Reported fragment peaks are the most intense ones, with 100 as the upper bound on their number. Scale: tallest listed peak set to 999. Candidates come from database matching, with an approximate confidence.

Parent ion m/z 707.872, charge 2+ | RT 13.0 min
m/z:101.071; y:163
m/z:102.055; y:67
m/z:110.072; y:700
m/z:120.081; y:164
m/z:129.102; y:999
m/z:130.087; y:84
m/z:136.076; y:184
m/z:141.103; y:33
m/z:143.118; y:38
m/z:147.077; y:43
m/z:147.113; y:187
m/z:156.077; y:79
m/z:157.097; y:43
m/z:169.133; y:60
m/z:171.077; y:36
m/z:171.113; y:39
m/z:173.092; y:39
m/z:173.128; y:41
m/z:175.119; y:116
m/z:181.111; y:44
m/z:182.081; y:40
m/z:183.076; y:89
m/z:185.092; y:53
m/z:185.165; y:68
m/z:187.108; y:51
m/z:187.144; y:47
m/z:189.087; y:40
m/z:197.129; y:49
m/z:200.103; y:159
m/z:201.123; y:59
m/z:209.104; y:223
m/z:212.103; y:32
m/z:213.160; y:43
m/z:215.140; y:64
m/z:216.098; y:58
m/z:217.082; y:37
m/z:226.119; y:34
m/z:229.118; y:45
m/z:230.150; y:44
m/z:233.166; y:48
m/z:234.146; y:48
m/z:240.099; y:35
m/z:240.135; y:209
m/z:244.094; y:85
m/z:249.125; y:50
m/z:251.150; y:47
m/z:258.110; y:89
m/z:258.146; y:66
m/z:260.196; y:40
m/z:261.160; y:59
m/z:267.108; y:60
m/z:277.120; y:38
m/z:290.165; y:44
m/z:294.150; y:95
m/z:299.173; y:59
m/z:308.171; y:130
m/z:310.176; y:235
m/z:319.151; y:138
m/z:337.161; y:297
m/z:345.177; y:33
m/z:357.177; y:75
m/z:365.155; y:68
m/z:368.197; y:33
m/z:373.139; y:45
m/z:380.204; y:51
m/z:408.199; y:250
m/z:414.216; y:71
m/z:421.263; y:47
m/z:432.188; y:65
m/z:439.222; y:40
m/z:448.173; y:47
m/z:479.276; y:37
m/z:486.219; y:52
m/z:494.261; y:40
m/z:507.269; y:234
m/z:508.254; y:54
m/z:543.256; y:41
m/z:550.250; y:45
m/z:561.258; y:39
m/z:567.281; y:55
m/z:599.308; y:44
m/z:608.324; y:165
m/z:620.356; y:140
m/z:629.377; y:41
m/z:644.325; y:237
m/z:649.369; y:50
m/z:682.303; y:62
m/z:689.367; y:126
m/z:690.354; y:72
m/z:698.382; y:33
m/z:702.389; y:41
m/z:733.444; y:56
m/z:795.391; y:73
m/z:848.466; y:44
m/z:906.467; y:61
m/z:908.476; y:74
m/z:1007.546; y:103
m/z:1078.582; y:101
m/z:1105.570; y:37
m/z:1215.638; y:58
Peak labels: 110.07 is H immonium, 337.16 is b3, 408.20 is b4, 310.18 is y2, 507.27 is b5, 136.08 is Y immonium, 608.32 is y10 2+, 101.07 is Q immonium, 200.10 is b2, 620.36 is b6, 319.15 is b3-H2O, 308.17 is internal-HAV, 1007.55 is y8, 1078.58 is y9, 183.08 is b2-NH3, 357.18 is internal-LDQ, 908.48 is y7, 795.39 is y6, 102.06 is E immonium, 682.30 is y5, 1215.64 is y10, 733.44 is b7, 567.28 is y4, 486.22 is internal-LDQE, 380.20 is a4, 373.14 is internal-DQE, 550.25 is y4-NH3, 599.31 is y10-H2O 2+, 848.47 is b8, 182.08 is y1, 439.22 is y3, 1105.57 is b10, 479.28 is a5
Proposed peptide: AQHAVILDQEKY (confidence 0.99)
Mods: none; Chemical formula: C63H99N17O20; Calculated mass: 1413.7252 Da; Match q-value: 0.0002; Precursor neutral mass: 1413.729 Da

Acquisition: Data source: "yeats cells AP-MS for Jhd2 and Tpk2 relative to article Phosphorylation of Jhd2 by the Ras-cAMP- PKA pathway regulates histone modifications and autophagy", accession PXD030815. Material from Saccharomyces cerevisiae was analysed. Sample conditions: material: affinity-purified protein complexes from cell lysate; medium: YPD rich medium; time: grown to OD600 1.0; extract: anti-FLAG or IgG bead affinity purification, on-bead trypsin digest. Proteins were proteolysed with trypsin. Instrument and fragmentation method: Q Exactive HF, HCD.